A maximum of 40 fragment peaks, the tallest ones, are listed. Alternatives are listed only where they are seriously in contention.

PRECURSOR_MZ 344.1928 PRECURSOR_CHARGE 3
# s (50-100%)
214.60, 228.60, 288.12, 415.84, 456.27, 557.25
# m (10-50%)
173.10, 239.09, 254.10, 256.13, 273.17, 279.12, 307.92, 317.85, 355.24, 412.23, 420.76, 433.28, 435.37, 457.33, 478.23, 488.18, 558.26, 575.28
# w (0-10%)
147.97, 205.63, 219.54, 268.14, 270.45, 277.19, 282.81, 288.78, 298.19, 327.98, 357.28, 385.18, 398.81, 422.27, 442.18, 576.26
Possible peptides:
1) VRVTPSRSE [high]
PTMs: none
Theoretical neutral mass: 1029.5567 Da
Bond coverage: 6 of 8
Taxon: Schizosaccharomyces pombe
Residues whose order the peaks leave open: V1-R2, S6-R7
Peaks accounted for: [(147.97, "y1"), (219.54, "b4-H2O++"), (228.60, "b4++"), (239.09, "b2-NH3"), (256.13, "b2"), (268.14, "b5-H2O++"), (277.19, "b5++"), (288.12, "y5++"), (355.24, "b3"), (398.81, "b7++"), (433.28, "b8-H2O++"), (442.18, "b8++"), (456.27, "b4"), (457.33, "b4 isotope"), (478.23, "y4"), (575.28, "y5"), (576.26, "y5 isotope")]

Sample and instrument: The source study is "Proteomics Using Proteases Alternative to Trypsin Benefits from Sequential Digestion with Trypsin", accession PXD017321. Material from Schizosaccharomyces pombe OY26 was analysed. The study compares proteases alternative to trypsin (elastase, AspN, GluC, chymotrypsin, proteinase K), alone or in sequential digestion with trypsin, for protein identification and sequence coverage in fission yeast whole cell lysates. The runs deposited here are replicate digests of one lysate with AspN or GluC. Cells lysed in RIPA with protease inhibitors, short in-gel run on 4-12% Bis-Tris gel, reduction/alkylation, in-gel digestion (AspN or GluC, 16 h), C18 StageTip desalting; nanoLC C18 110 min gradient, Orbitrap Elite, top-20 CID in ion trap. Sample conditions: strain: oy26; material: whole cell lysate; extract: in-gel digest with GluC. Protein cleavage by Glu-C. Which instrument and fragmentation? LTQ Orbitrap Elite and CID. Fragment masses are of low resolution, good to about 0.5 m/z.